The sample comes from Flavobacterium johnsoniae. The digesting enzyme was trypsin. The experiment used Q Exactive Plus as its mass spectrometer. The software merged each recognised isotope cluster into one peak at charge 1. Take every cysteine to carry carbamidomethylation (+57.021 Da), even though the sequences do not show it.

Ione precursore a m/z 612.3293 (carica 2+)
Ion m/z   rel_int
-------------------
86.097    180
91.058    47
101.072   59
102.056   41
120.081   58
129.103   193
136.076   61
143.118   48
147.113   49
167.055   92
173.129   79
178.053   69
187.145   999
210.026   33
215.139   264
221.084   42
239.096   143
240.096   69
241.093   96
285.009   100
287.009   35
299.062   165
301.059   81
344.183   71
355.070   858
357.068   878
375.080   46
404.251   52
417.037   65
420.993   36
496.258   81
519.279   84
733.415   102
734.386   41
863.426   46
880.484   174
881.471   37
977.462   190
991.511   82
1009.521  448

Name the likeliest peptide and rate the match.
TIEFTIDKEK
How sure: 99%

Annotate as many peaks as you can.
  86.10 imm. L/I
  102.06 imm. E
  120.08 imm. F
  129.10 y1-18
  147.11 y1
  187.15 a2
  215.14 b2
  344.18 b3
  404.25 y3
  496.26 y8-18^2+
  519.28 y4
  733.42 y6
  880.48 y7
  991.51 y8-18
  1009.52 y8

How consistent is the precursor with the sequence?
m/z (calc) = 612.3295; error = -0.4 ppm.

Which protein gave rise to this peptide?
Periplasmic beta-glucosidase (SAMN05444388_101366, A0A1M5GDM2), residues 695 to 704 (not unique: other genes encoding it, 1).